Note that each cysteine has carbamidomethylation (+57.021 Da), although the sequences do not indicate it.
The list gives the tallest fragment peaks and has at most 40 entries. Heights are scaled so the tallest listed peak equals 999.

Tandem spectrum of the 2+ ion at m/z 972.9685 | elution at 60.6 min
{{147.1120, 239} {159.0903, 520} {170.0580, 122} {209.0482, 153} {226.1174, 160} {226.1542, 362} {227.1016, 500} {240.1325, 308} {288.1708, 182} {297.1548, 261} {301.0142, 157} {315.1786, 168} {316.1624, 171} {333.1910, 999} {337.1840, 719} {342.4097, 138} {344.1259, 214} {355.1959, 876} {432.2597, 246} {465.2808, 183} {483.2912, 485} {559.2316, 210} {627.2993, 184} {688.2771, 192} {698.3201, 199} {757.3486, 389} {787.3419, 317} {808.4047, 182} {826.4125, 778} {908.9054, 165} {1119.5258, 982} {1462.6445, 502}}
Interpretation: KPEKPMDPQAMMEVWK
Probability: 95%
Could also be: PKEKPMDPQAMMEVWK [5%]
The order of two neighbouring residues is in doubt.
Modifications: none | Monoisotopic mass: 1943.9307 Da | Explained intensity: 86% | Backbone bonds with an ion: 8 of 15 | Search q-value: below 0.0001 | Source protein: DUF1579 domain-containing protein (NITMOv2_0449, A0A0K2G7H0) | Observed mass: 1943.922 Da | Order taken from the database: K1-P2, P5-D7, P8-M11, M12-E13
Peak annotations (best match): y2+ = 333.19; y9+ = 1119.53; b3+ = 355.20; b7+ = 826.41; b3-H2O+ = 337.18; imm(W) = 159.09; y12+ = 1462.64; PE internal = 227.10; b4+ = 483.29; b13++ = 757.35; b2+ = 226.15; PQA internal = 297.15; y3+ = 432.26; y1+ = 147.11; PMD internal = 344.13; PQAMM internal = 559.23; PEKPMD internal = 698.32; PQAMME internal = 688.28; b11++ = 627.30; b4-H2O+ = 465.28; b7-H2O+ = 808.40; y2-NH3+ = 316.16; y2-H2O+ = 315.18; PQ internal = 226.12

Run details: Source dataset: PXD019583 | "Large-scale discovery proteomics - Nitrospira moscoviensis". Sample species: Nitrospira moscoviensis. Sample conditions: run type: fraction series; strain: M-1; genome: NZ_CP011801.1; material: cells; medium: NOB mineral salts medium with nitrite; setting: membrane bioreactor, steady state; extract: soluble protein fraction, high pH reversed-phase fractionated; fraction: high pH fraction 6. The peptides result from digestion with trypsin. The experiment used Q Exactive as its mass spectrometer.